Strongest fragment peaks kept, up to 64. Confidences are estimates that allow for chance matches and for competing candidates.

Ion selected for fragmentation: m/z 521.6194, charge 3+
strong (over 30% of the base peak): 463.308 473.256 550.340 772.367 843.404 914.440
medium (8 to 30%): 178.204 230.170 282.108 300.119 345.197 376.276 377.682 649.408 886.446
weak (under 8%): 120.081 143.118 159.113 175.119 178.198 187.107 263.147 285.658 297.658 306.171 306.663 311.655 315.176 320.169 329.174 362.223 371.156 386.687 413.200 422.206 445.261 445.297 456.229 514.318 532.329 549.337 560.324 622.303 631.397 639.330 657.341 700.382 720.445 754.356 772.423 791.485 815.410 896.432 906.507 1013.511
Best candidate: [+229.1629]-DQPSDAAVSSK[+229.1629] (confidence 99%)
Mods: a TMT 6/10/11-plex tag on the N-terminus and a TMT 6/10/11-plex tag on K11
Theoretical neutral mass: 1561.8353 Da
Precursor mass error: +0.7 ppm
Cleavages seen: 9 of 10
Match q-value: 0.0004
Protein match: Mitogen-activated protein kinase 9 (Mapk9, Q9WTU6)
Residues: 373-383
Taxon: Mus musculus
Neutral mass: 1561.836 Da
Assigned peaks: int(VS-CO) = 159.113 | int(VS) = 187.107 | cleaved tag = 230.170 | int(PSD-H2O) = 282.108 | int(PSD) = 300.119 | b1 = 345.197 | int(PSDA) = 371.156 | y1 = 376.276 | a2 = 445.261 | y2-H2O = 445.297 | b2-NH3 = 456.229 | y2 = 463.308 | b2 = 473.256 | y3-H2O = 532.329 | y3 = 550.340 | y4-H2O = 631.397 | b4-H2O = 639.330 | y4 = 649.408 | b4 = 657.341 | y5 = 720.445 | b5-H2O = 754.356 | b5 = 772.367 | y6 = 791.485 | a6 = 815.410 | b6 = 843.404 | a7 = 886.446 | b7-H2O = 896.432 | y7 = 906.507 | b7 = 914.440 | b8 = 1013.511

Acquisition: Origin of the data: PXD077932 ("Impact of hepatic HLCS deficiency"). The sample was sourced from Mus musculus. Sample details: run type: fraction series; material: liver; genotype: Hlcs floxed; time: 24 h fasted; tmt mix: eGFP-injected control and iCre-injected Hlcs liver knockout; fraction: 23. The digestion used trypsin. For these measurements the instrument was Orbitrap Fusion Lumos and fragmentation was done by HCD.